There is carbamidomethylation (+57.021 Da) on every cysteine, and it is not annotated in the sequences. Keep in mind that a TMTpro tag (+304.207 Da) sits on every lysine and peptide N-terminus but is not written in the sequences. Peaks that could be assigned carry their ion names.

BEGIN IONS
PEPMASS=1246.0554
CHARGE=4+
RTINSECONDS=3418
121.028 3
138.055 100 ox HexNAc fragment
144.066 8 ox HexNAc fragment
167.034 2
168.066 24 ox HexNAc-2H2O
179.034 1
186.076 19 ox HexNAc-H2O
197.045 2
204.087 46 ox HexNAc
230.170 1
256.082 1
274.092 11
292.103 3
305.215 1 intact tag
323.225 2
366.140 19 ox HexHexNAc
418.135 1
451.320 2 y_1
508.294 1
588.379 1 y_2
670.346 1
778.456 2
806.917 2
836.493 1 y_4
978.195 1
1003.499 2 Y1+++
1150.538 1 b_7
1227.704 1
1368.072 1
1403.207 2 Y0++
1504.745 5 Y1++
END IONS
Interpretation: DQCIVDDITYNVNDTFHK carrying about 2175 Da of N-glycan of unsettled composition, taking the precursor as the M+1 isotope peak, probability 0.90

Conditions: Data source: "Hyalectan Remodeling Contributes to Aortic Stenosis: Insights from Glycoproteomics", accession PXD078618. The biological source of the sample is Homo sapiens. Conditions of this sample: material: aortic valve leaflet; extract: guanidine HCl extract, glycopeptide enriched (HILIC-Z); multiplexed groups: control valve, noncalcified and calcified regions of diseased valve, pooled reference. Protease for the digest: trypsin. Fragmentation: HCD; instrument: Orbitrap Ascend.